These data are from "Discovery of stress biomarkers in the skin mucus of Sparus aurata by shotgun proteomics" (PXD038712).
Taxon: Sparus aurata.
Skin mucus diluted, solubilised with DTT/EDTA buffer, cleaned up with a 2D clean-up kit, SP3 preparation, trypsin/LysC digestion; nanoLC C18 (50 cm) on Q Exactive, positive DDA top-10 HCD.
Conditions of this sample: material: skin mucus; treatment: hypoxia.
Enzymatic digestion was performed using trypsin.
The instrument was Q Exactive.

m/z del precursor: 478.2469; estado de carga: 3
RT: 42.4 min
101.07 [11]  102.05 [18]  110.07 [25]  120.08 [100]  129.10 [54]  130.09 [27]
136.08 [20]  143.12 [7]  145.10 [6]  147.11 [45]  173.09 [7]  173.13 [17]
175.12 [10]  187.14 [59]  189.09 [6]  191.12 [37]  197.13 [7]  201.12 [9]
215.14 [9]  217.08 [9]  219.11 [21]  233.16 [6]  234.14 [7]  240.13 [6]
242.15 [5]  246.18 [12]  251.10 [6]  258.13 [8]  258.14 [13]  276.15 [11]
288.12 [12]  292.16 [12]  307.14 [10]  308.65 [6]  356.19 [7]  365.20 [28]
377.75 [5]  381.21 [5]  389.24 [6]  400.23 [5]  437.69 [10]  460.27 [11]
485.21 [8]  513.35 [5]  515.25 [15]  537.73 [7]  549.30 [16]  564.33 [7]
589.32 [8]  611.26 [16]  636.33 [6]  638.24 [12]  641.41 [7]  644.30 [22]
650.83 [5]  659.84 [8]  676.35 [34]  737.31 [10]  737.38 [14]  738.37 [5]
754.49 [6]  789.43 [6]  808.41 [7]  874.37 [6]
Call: RKDDELSEALEK
Probability correct: 99%
Lower-ranked matches: none
Mods: none | Molecular formula: C59H101N17O24 | Monoisotopic mass: 1431.7205 Da | Matched intensity: 32% | Stretches of unproven order: R1-D3
Identified fragments:
102.05	imm(E)
129.10	y1-H2O+
130.09	y1-NH3+
147.11	y1+
258.13	b4++
258.14	y2-H2O+
276.15	y2+
288.12	int SEA
389.24	y3+
400.23	b3+
460.27	y4+
515.25	b4+
589.32	y5+
644.30	b5+
676.35	y6+
789.43	y7+